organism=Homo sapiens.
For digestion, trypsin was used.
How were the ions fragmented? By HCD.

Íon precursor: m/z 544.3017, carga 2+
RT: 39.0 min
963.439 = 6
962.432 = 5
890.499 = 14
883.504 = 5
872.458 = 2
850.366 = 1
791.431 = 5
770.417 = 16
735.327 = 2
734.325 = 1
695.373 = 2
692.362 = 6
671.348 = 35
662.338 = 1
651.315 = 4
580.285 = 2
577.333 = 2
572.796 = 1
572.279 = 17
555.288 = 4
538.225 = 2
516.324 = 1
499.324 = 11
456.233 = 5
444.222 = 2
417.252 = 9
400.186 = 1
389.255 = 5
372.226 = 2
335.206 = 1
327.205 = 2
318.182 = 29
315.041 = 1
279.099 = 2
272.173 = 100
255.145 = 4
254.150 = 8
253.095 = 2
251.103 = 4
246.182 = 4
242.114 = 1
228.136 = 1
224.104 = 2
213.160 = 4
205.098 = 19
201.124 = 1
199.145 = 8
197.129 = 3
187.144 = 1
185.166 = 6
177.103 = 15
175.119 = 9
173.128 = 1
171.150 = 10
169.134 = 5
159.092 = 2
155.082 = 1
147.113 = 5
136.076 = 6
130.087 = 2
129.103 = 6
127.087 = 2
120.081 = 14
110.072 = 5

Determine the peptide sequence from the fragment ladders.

The precursor appears at m/z 544.3017 with charge 2+; its neutral mass is 1086.589 Da.

y series, read from the C-terminus, starting from water plus a proton (19.018):
y1 175.119: +156.101 = R
y2 272.173: +97.054 = P
y4 444.222: +172.049 = a gap, perhaps D + G
y5 572.279: +128.057 = Q
y6 671.348: +99.069 = V
y7 770.417: +99.069 = V
y8 883.504: +113.087 = L/I
Going from the last y ion to the whole peptide (MH+): 204.09 = a gap, perhaps F + G

b series read N-terminus first; origin at a proton (1.007):
b2 205.098: +204.091 = a gap, perhaps F + G
b3 318.182: +113.084 = L/I
b4 417.252: +99.070 = V
b5 516.324: +99.072 = V

What the steps support is [204.091]LVVQ[172.049]PR; they leave the rest open. L stands for leucine or isoleucine, which have the same mass.

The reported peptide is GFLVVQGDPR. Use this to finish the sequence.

- GF: calculated 204.090, observed 204.091
- GD: calculated 172.048, observed 172.049
Calculated mass 1086.582 Da; observed 1086.589 Da.

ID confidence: firm, 99%
Fragment matches: 120.081 = imm F, 171.150 = VV-CO internal, 175.119 = y1, 177.103 = a2, 185.166 = LV-CO internal, 199.145 = VV internal, 205.098 = b2, 213.160 = LV internal, 228.136 = VQ internal, 255.145 = y2-NH3, 272.173 = y2, 318.182 = b3, 327.205 = VVQ internal, 389.255 = a4, 400.186 = VQGD internal, 417.252 = b4, 444.222 = y4, 516.324 = b5, 572.279 = y5, 671.348 = y6, 770.417 = y7, 883.504 = y8